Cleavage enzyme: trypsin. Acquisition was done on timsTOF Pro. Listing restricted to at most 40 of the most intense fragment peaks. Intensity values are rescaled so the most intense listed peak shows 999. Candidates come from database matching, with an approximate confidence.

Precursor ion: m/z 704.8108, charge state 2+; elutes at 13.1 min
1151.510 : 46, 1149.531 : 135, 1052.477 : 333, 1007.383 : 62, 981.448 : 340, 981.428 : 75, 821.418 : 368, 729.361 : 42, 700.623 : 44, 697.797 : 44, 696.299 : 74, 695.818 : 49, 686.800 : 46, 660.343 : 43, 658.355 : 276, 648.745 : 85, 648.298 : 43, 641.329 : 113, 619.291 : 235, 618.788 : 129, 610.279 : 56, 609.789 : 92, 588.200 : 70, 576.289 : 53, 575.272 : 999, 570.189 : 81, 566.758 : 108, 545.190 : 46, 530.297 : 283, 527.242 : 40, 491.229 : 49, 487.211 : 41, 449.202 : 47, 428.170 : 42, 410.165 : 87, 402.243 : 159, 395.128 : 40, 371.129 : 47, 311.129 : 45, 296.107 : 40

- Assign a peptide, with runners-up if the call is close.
  DGSPAC[Carbamidomethyl]YQQLNR
Confidence: 0.99

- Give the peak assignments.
  575.27,y9++
821.42,y6
981.45,y7
1052.48,y8
530.30,y4
658.36,y5
402.24,y3
1149.53,y9
618.79,y10++
641.33,y5-NH3
566.76,y9-NH3++
609.79,y10-H2O++
410.17,b5-H2O
570.19,b6-H2O
696.30,parent-NH3++
588.20,b6
1007.38,b9
610.28,y10-NH3++
491.23,y7++
695.82,parent-H2O++
428.17,b5

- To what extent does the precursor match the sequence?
  The m/z calculates to 704.8173, so the error is -9.3 ppm.

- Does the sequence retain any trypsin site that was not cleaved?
  No, none.